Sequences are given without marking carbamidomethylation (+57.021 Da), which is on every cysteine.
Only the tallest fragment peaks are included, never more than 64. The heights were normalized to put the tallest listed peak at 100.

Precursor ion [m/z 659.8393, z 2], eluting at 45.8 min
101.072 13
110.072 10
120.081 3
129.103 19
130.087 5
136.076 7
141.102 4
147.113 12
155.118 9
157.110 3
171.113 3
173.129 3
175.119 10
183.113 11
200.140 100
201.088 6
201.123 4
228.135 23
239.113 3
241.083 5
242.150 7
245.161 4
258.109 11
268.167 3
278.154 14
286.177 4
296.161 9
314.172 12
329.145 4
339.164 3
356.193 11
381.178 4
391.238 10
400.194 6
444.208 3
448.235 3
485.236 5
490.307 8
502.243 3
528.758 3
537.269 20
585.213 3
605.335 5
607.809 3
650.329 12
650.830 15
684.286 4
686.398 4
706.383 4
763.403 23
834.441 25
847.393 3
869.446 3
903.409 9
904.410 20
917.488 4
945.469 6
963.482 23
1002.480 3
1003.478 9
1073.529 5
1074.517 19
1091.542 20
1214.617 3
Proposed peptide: NIQEAGTDVIMK
Estimated confidence: 99%
Modifications: none | Formula: C55H95N15O20S | Monoisotopic mass: 1317.6599 Da | Error: +3.2 ppm | Cleavages seen: 10 of 11 | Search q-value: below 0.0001 | Species: Nasonia vitripennis | Stretches of unproven order: N1-I2
Ions assigned: 101.072 is immonium Q; 129.103 is y1-H2O; 130.087 is y1-NH3; 147.113 is y1; 200.140 is a2; 201.088 is int EA; 228.135 is b2; 242.150 is int IQ; 258.109 is int QE; 278.154 is y2; 329.145 is int QEA; 339.164 is b3-NH3; 356.193 is b3; 391.238 is y3; 485.236 is b4; 490.307 is y4; 537.269 is y10-H2O^2; 605.335 is y5; 650.830 is parent-H2O^2; 706.383 is y6; 763.403 is y7; 834.441 is y8; 945.469 is y9-H2O; 963.482 is y9; 1073.529 is y10-H2O; 1074.517 is y10-NH3; 1091.542 is y10
Likely interfering peptide: RQDILNELCR/2 at m/z 658.85, with 175.119 is y1; 400.194 is b3; 448.235 is y3; 869.446 is b7; 917.488 is y7

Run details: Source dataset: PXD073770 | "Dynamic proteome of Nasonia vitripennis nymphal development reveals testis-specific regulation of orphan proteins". Material from Nasonia vitripennis was analysed. The protein sample was treated with trypsin for digestion. Analysis was carried out on Q Exactive HF.